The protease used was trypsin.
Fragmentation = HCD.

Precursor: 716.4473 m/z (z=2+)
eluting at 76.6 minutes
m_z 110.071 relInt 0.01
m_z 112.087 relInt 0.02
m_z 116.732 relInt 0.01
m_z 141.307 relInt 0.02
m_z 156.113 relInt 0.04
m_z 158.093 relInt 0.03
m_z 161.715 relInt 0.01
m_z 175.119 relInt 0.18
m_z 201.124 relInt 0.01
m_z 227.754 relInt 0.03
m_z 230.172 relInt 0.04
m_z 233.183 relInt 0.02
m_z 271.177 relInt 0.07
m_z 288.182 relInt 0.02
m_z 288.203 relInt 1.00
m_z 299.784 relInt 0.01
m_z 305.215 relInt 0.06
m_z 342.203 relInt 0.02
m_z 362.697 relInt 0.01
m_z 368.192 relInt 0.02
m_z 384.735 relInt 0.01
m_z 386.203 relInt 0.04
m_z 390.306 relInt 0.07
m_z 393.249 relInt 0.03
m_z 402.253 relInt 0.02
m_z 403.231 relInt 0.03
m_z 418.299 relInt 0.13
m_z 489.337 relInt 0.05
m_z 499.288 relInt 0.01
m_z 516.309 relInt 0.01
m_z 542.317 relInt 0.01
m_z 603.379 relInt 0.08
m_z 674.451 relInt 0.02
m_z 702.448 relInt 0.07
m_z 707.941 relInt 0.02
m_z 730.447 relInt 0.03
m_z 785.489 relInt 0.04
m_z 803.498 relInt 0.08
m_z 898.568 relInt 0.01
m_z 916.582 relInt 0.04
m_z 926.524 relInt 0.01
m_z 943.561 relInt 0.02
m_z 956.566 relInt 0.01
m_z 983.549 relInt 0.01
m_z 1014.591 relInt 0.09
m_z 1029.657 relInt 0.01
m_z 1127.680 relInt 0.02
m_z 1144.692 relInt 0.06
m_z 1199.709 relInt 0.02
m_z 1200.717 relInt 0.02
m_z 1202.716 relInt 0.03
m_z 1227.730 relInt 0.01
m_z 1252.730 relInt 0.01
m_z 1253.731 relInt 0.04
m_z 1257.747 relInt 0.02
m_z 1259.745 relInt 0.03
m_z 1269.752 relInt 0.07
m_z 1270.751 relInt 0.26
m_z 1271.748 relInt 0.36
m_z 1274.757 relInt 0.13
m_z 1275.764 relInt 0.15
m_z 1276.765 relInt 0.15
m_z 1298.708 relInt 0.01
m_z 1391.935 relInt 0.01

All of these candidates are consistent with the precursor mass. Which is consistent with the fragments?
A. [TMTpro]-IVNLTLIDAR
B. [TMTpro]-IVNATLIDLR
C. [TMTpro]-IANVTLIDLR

C, [TMTpro]-IANVTLIDLR. Matched b and y ions: 3 for A, 12 for B and 14 for C.

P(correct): 99%
Assignments:
288.203	y2
175.119	y1
418.299	b1
1014.591	y9
603.379	b3
803.498	b5
702.448	b4
390.306	a1
271.177	y2-NH3
1144.692	b8
305.215	intact tag
489.337	b2
785.489	b5-H2O
916.582	b6
386.203	y3-NH3
403.231	y3
158.093	y1-NH3
730.447	y6
943.561	y8
674.451	a4
342.203	internal-LID
112.087	immonium R-NH3
707.941	precursor-NH3^2
201.124	internal-VT
499.288	y4-NH3
898.568	b6-H2O
926.524	y8-NH3
1029.657	b7